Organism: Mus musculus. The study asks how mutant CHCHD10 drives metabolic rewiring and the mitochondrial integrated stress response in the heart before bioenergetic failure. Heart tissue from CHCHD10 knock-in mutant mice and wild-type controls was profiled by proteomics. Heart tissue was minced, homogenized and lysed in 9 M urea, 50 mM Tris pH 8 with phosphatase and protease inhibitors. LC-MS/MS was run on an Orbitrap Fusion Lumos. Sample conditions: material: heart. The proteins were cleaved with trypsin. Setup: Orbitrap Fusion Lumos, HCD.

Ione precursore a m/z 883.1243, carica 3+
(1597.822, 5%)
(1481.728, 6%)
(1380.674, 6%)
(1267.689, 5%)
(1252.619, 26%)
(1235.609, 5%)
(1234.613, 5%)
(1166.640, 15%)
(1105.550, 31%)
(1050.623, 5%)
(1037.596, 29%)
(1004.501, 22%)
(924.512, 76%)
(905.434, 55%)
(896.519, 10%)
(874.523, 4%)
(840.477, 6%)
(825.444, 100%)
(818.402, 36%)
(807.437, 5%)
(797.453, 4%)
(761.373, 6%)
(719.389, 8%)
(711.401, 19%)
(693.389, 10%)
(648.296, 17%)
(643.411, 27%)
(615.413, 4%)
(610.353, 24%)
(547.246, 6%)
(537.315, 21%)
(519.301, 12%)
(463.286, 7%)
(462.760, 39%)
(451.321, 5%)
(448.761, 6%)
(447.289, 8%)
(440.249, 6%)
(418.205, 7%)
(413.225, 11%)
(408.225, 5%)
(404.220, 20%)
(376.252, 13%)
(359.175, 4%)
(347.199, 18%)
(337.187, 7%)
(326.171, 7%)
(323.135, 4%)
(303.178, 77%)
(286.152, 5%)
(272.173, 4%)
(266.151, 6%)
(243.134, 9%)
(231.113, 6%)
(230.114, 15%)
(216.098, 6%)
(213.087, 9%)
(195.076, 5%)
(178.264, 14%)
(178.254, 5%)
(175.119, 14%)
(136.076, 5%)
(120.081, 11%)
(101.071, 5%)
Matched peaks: 175.12 y1, 303.18 y2, 418.21 y3, 547.25 y4, 648.30 y5, 761.37 y6, 818.40 y7, 905.43 y8, 1004.50 y9, 1105.55 y10, 1252.62 y11, 1380.67 y12, 1481.73 y13, 376.25 b1, 463.29 b2, 610.35 b3, 711.40 b4, 825.44 b5, 924.51 b6, 1037.60 b7, 1166.64 b8, 1267.69 b9, 286.15 y2-NH3, 1234.61 y11-H2O, 693.39 b4-H2O, 807.44 b5-H2O, 797.45 a5, 896.52 a6, 216.10 int(TN), 230.11 int(TQ), 243.13 int(IE), 101.07 immonium Q, 120.08 immonium F, 1235.61 y11-H2O+i
Shortlist: {"(tmtpro)-ASFTNVIETQFTVSGLTEDQR": "99%"}
Formula: C109[13C]7H184N28[15N]2O40; Precursor mass error: +1.9 ppm; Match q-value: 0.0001